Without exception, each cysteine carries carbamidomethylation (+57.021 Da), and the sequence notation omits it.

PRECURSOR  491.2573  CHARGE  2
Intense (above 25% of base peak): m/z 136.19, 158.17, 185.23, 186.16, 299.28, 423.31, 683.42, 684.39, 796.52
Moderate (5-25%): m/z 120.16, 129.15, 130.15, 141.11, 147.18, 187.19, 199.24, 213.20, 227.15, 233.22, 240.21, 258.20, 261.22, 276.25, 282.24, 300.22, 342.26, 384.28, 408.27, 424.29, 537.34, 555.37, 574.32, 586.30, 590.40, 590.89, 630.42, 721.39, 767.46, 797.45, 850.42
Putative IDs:
- NALPYFEK	99%
Mods: none
Monoisotopic mass: 980.4967 Da
Explained intensity: 62%
Cleavages seen: 6 of 7
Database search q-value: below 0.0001
Source protein: TPR repeat-containing protein (Nmar_0468, A9A178)
Location: 57-64
Organism: Nitrosopumilus maritimus
Measured neutral mass: 980.500 Da
Order not shown by the fragments: N1-A2
Labelled peaks: y1 = 147.18 | y2 = 276.25 | y3 = 423.31 | y4 = 586.30 | y5 = 683.42 | y5^2 = 342.26 | y6 = 796.52 | b2 = 186.16 | b3 = 299.28 | y1-H2O = 129.15 | y2-H2O = 258.20 | b3-NH3 = 282.24 | a2 = 158.17 | immonium F = 120.16 | immonium Y = 136.19 | y3 iso1 = 424.29 | y5 iso1 = 684.39 | y6 iso1 = 797.45

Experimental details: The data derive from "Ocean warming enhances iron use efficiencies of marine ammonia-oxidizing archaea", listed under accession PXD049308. Organism: Nitrosopumilus maritimus SCM1. Sample details: strain: SCM1; material: whole cells; medium: trace metal clean medium with 1 mM ammonia. The enzyme used for digestion was trypsin. The mass spectrometer was Orbitrap Fusion. Fragments were measured at unit resolution, so match them within 0.5 m/z.